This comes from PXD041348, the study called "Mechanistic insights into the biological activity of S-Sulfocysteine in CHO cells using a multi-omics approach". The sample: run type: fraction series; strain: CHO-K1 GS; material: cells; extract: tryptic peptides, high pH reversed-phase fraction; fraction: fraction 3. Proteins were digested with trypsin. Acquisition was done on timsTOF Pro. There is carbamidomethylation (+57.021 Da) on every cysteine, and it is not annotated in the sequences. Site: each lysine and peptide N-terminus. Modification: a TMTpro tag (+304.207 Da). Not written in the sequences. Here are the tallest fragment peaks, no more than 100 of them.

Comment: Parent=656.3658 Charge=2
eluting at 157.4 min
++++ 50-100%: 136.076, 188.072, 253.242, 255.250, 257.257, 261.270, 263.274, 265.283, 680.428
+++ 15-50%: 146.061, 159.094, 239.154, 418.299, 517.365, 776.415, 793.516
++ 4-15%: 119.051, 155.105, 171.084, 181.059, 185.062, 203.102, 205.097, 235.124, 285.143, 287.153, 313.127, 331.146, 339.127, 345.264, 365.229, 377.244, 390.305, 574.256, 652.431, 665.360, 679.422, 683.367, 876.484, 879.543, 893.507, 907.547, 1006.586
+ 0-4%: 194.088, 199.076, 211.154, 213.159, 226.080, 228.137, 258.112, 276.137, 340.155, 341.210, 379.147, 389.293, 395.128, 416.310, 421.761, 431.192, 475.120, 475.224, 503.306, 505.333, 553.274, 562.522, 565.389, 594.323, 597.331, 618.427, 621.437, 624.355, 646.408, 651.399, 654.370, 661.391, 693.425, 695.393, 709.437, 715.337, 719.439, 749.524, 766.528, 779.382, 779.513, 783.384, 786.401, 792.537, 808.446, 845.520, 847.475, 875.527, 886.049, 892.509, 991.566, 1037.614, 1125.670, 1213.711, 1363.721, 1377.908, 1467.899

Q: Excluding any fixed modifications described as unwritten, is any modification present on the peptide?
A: None.

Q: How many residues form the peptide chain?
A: Number of residues: 8.

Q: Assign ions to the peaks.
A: 205.097: y1 +W, 276.137: y2 +A, 418.299: b1 +L, 517.365: b2 +V, 680.428: b3 +Y, 793.516: b4 +L, 907.547: b5 +N, 390.305: a1, 652.431: a3, 136.076: immonium Y, 159.094: immonium W

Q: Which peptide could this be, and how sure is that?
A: LVYLNEAW - 0.98